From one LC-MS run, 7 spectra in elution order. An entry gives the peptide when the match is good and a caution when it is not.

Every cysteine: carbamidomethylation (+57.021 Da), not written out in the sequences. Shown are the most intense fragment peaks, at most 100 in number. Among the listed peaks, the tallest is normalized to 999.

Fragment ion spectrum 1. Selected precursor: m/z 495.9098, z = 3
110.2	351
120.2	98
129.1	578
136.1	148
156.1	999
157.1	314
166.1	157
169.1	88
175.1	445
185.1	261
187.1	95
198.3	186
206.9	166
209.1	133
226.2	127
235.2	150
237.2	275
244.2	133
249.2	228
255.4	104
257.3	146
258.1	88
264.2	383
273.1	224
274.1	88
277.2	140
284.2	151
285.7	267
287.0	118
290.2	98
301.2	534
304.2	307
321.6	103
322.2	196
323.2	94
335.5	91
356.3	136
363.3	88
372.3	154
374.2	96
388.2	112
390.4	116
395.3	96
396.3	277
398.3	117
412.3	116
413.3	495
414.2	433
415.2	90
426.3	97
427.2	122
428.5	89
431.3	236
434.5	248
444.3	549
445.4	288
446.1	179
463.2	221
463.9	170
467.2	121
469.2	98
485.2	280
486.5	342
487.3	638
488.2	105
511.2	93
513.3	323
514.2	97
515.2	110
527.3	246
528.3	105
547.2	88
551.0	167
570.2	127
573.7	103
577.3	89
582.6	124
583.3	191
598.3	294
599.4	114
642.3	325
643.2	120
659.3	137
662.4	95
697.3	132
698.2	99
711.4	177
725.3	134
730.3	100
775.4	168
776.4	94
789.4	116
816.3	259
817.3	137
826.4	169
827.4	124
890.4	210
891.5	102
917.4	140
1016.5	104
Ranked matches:
1) SPHYIVM[Oxidation]N[Deamidated]DKKH	0.95
Error: -0.4 ppm
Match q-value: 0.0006
Neutral mass: 1484.708 Da
Identified fragments: {"H immonium": 110.2, "Y immonium": 136.1, "y1": 156.1, "b2": 185.1, "y4++ or y6+++": 264.2, "y2": 284.2, "y6++": 395.3, "y3": 412.3, "b11+++ or y7++": 444.3, "b4": 485.2, "y4": 527.3, "y4 iso1": 528.3, "b5": 598.3, "b5 iso1": 599.4, "y5": 642.3, "y5 iso1": 643.2, "b6": 697.3, "y6": 789.4}

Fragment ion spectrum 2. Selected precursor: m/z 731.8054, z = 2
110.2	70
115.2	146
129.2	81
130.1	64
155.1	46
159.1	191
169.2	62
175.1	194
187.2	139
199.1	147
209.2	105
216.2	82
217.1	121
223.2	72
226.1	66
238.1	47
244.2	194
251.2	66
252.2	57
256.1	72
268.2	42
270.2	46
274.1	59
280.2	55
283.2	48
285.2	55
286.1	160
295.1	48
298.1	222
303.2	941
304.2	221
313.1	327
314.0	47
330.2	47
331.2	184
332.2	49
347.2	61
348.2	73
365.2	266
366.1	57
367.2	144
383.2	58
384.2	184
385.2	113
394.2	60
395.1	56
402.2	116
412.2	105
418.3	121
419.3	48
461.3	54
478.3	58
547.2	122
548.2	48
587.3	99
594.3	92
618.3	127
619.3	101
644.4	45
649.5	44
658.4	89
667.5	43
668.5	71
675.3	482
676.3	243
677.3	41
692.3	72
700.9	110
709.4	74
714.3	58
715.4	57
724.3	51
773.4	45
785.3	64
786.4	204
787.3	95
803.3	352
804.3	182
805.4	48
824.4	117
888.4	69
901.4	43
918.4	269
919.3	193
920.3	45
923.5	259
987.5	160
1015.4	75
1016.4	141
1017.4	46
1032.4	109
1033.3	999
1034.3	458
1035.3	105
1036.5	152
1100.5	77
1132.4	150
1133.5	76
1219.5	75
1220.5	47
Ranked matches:
1) GGESVN[Deamidated]DQGAEDQR	0.85
2) GGESVNDQ[Deamidated]GAEDQR	0.10
Same sequence; the site is what is uncertain.
Error: -0.4 ppm
Neutral mass: 1461.596 Da
Identified fragments, taking the likeliest candidate: {"y1": 175.1, "a3": 216.2, "b3-H2O": 226.1, "b3": 244.2, "y2-H2O": 285.2, "y2-NH3": 286.1, "y2": 303.2, "b4-H2O": 313.1, "b4": 331.2, "y7++ or a5": 402.2, "b5-H2O": 412.2, "y3": 418.3, "y3 iso1": 419.3, "y4": 547.2, "y4 iso1": 548.2, "y5": 618.3, "y6": 675.3, "y6 iso1": 676.3, "y7-H2O": 785.3, "y7": 803.3, "y7 iso1": 804.3, "y8-NH3": 901.4, "y8": 918.4, "y8 iso1": 919.3, "y9-H2O": 1015.4, "y9-NH3": 1016.4, "y9": 1033.3, "y9 iso1": 1034.3, "y10": 1132.4, "y10 iso1": 1133.5, "y11": 1219.5, "y11 iso1": 1220.5}

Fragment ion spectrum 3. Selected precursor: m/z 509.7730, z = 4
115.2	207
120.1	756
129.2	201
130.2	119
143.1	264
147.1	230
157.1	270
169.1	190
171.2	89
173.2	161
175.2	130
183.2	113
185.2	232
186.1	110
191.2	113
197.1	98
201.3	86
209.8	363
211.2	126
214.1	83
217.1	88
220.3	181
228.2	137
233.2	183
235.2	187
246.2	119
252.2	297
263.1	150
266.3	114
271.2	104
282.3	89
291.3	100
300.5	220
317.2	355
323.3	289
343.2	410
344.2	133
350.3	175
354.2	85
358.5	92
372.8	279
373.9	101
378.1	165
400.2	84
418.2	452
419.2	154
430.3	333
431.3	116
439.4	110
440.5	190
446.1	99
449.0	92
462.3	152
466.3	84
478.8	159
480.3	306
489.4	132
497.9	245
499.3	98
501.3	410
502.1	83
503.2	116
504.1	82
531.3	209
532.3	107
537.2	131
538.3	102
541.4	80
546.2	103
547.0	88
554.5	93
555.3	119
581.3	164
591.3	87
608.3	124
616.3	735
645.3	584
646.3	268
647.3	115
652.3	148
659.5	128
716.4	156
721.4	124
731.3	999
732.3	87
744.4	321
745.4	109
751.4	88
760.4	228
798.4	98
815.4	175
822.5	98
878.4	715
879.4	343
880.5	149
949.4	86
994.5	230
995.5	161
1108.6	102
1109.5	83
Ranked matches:
1) RNM[Oxidation]INVALNN[Deamidated]GTLQHPVK	0.98
Error: -0.2 ppm
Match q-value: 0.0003
Neutral mass: 2035.063 Da
Identified fragments: {"y1": 147.1, "b3++": 209.8, "y2": 246.2, "b4++": 266.3, "b2": 271.2, "b5++": 323.3, "y3": 343.2, "b6++": 372.8, "b3": 418.2, "b3 iso1": 419.2, "y4": 480.3, "y9++": 497.9, "b4": 531.3, "y5-NH3": 591.3, "y5": 608.3, "b5": 645.3, "b5 iso1": 646.3, "y6": 721.4, "b6": 744.4, "b6 iso1": 745.4, "b7-NH3": 798.4, "b7": 815.4, "y7": 822.5, "y8": 879.4, "y8 iso1": 880.5, "y9": 994.5, "y9 iso1": 995.5, "y10": 1108.6, "y10 iso1": 1109.5}

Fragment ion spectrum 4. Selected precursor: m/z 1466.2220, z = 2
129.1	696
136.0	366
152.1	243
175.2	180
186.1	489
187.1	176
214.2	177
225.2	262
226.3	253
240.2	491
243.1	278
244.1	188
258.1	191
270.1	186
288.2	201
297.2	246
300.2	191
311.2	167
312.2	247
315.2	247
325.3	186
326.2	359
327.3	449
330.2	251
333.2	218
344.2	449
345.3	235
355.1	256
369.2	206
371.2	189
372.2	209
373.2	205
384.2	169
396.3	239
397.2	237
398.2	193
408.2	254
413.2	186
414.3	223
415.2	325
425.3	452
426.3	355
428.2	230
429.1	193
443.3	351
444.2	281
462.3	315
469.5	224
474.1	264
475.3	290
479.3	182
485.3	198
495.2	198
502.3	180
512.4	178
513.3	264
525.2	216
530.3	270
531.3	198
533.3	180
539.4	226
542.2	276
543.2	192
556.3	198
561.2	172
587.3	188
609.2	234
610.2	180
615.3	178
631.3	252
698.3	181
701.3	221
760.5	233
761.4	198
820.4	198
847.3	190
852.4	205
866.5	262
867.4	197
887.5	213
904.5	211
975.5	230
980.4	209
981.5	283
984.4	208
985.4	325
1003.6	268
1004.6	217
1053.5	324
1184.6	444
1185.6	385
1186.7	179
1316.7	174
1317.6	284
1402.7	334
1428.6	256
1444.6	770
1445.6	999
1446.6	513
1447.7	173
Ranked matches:
1) GKGTVSTESGVLNQQPYGFNTRFEGEK as its M+1 isotope	0.90
2) GKGTVSTESGVLNQQPYGFN[Deamidated]TRFEGEK	0.05
The extra dalton could be deamidation or an isotope peak.
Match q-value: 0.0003
Neutral mass: 2930.429 Da (M+1 peak)
Identified fragments, taking the likeliest candidate: {"y1-H2O": 129.1, "Y immonium": 136.0, "b2": 186.1, "b3-H2O": 225.2, "b3": 243.1, "y2-H2O": 258.1, "y3-H2O": 315.2, "b4-H2O": 326.2, "b4-NH3": 327.3, "y3": 333.2, "b4": 344.2, "b5-H2O": 425.3, "b5": 443.3, "y4": 462.3, "a6": 502.3, "b6-H2O": 512.4, "b6-NH3": 513.3, "b6": 530.3, "y5": 609.2, "b7": 631.3, "b8": 760.5, "b9": 847.3, "y7": 866.5, "b10-NH3": 887.5, "b10": 904.5, "a11": 975.5, "y8": 980.4, "b11": 1003.6, "b11 iso1": 1004.6, "y10": 1184.6, "y10 iso1": 1185.6, "y12": 1444.6}

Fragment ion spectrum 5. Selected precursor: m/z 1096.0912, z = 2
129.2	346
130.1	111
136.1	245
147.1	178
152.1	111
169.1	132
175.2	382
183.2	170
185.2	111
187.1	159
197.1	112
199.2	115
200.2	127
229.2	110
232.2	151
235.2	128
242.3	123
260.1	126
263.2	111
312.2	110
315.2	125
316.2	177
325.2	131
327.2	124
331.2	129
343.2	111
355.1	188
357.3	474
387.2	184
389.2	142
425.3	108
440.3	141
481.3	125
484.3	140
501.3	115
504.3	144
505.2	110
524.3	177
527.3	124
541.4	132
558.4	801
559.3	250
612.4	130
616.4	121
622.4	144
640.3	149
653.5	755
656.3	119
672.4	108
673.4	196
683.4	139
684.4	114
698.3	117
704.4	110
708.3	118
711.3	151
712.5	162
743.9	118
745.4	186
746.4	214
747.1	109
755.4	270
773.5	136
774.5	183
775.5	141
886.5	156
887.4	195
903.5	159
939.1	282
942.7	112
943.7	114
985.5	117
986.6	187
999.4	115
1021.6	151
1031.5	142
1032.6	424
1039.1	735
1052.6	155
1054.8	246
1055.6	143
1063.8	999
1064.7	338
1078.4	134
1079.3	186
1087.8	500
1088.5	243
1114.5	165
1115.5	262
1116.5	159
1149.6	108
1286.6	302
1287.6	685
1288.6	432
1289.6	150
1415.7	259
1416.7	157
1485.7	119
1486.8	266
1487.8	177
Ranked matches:
1) KLM[Oxidation]DSIAKGDEVLTN[Deamidated]GGLVGR as its M+1 isotope	0.90
Neutral mass: 2190.168 Da (M+1 peak)
Identified fragments: {"y1": 175.2, "y2": 232.2, "b2": 242.3, "y3": 331.2, "b3": 389.2, "y5-NH3": 484.3, "y5": 501.3, "b4": 504.3, "y6": 558.4, "y6 iso1": 559.3, "y7": 673.4, "b6": 704.4, "y14++": 708.3, "y15++": 743.9, "y8": 774.5, "b8-NH3": 886.5, "y9": 887.4, "b8": 903.5, "y10": 986.6, "y20++": 1031.5, "y11": 1115.5, "y11 iso1": 1116.5, "b12-NH3": 1286.6, "y13": 1287.6, "y13 iso1": 1288.6, "y14": 1415.7, "y15": 1486.8, "y15 iso1": 1487.8}

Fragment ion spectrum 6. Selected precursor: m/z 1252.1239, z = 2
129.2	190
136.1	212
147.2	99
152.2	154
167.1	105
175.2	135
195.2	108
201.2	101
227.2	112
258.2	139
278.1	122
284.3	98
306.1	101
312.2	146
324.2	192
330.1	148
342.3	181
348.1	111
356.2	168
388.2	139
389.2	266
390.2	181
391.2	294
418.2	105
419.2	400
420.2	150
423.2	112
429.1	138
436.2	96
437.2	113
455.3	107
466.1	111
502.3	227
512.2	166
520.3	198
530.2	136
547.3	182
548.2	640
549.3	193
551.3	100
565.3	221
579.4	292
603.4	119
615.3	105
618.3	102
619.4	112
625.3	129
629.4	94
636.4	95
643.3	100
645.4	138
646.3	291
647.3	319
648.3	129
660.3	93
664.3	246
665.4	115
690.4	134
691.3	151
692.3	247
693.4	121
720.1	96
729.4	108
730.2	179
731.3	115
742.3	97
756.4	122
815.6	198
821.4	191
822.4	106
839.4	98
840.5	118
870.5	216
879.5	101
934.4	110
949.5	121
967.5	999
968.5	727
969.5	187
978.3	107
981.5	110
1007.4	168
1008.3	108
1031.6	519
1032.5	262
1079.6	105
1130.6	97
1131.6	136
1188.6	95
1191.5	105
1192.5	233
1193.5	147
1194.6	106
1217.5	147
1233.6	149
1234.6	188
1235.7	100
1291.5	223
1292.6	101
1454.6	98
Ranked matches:
1) QLGHEVTGSDANVYPPM[Oxidation]STLLEK as its M+1 isotope	0.70
2) QLGHEVTGSDAN[Deamidated]VYPPM[Oxidation]STLLEK	0.30
The extra dalton could be deamidation or an isotope peak.
Neutral mass: 2502.233 Da (M+1 peak)
Identified fragments, taking the likeliest candidate: {"Y immonium": 136.1, "y1": 147.2, "y2-H2O": 258.2, "y3": 389.2, "b4-H2O": 418.2, "b4-NH3": 419.2, "b4-NH3 iso1": 420.2, "b4": 436.2, "y4": 502.3, "b5-H2O": 547.3, "b5-NH3 or b11++": 548.2, "b5": 565.3, "y5": 603.4, "a6": 636.4, "b6-H2O": 646.3, "b6-NH3 or y11++": 647.3, "b6": 664.3, "b6 iso1": 665.4, "y6": 690.4, "b8": 822.4, "y8": 934.4, "b10-NH3": 1007.4, "b10-NH3 iso1": 1008.3, "y9": 1031.6, "y9 iso1": 1032.5, "b12-H2O": 1191.5, "b12-NH3": 1192.5, "b12-NH3 iso1": 1193.5, "y10": 1194.6, "b14-NH3": 1454.6}

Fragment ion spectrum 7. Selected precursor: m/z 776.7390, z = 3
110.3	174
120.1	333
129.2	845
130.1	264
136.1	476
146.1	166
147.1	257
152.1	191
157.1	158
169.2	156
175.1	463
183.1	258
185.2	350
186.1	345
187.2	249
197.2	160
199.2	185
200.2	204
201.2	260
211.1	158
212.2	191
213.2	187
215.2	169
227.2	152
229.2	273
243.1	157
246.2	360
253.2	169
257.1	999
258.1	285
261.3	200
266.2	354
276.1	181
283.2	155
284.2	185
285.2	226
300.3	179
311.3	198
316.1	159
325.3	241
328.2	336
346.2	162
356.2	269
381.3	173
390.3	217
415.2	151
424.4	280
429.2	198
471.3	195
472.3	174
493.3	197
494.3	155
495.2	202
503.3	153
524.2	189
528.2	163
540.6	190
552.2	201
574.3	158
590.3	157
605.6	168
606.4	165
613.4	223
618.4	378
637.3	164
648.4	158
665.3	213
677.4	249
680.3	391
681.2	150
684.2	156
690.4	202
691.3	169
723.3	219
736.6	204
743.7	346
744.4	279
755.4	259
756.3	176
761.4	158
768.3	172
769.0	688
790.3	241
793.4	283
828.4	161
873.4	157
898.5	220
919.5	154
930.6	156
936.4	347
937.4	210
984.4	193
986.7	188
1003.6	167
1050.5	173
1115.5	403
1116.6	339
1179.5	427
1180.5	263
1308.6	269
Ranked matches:
1) AGQVLGELDHKPYEIALM[Oxidation]QAK as its M+1 isotope	0.99
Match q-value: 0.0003
Neutral mass: 2327.195 Da (M+1 peak)
Identified fragments: {"Y immonium": 136.1, "y1": 147.1, "y2-NH3": 201.2, "a3": 229.2, "b3": 257.1, "y3": 346.2, "b4": 356.2, "y4": 493.3, "y10++": 590.3, "b7-H2O": 637.3, "y6": 677.4, "b8": 768.3, "y8": 919.5, "y17++": 986.7, "y10": 1179.5, "y10 iso1": 1180.5}

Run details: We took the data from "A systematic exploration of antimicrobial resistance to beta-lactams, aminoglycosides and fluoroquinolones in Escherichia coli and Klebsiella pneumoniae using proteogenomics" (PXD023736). Source organism: Escherichia coli. Conditions of this sample: material: cell pellet; medium: Mueller-Hinton II broth; time: overnight culture. Digestion was done with trypsin. Mass spectrometer Orbitrap Fusion Lumos, fragmentation HCD. Fragments were measured at unit resolution, so match them within 0.5 m/z.